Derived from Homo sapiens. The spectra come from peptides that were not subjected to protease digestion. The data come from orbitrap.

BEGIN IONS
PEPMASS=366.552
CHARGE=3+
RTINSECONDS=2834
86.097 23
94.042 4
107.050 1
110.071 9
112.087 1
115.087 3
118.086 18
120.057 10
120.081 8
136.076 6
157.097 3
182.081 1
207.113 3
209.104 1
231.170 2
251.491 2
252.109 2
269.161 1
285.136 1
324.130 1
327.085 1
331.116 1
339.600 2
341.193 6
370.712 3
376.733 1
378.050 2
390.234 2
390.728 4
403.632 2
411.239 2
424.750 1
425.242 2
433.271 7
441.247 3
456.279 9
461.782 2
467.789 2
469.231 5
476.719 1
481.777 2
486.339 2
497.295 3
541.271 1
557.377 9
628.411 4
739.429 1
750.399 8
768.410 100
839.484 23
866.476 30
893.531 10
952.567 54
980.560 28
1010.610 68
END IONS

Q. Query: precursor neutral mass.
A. With 1.00728 as the proton mass, (m/z − 1.00728) × 3 = 1096.634 Da.

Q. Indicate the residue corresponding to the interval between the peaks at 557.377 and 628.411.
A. A gap of 71.034 fits alanine (A), residue mass 71.037.

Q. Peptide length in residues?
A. It has 10 residues.

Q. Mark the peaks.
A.
y1 +V 118.086
y2 +L 231.170
y4 +RV 486.339
y5 +A 557.377
y6 +A 628.411
y9 +PRE 1010.610
b3 +SPR 341.193
b5 +EA 541.271
b7 +AR 768.410
b9 +VL 980.560
y9-NH3(2+) 497.295
b7-H2O 750.399
b8-H2O(2+) 425.242
b9-H2O(2+) 481.777
a2 157.097
a9 952.567
imm. L/I 86.097
imm. R-NH3 112.087

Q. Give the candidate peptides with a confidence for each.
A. SPREAARVLV [confident]

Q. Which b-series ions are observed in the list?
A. b3, b5, b7 and b9.

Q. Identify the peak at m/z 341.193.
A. At m/z 341.193 the ion is b3, which denotes the first 3 residues (SPR), charge 1+.

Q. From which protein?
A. Peroxisomal leader peptide-processing protease (TYSND1, Q2T9J0), residues 374 to 383.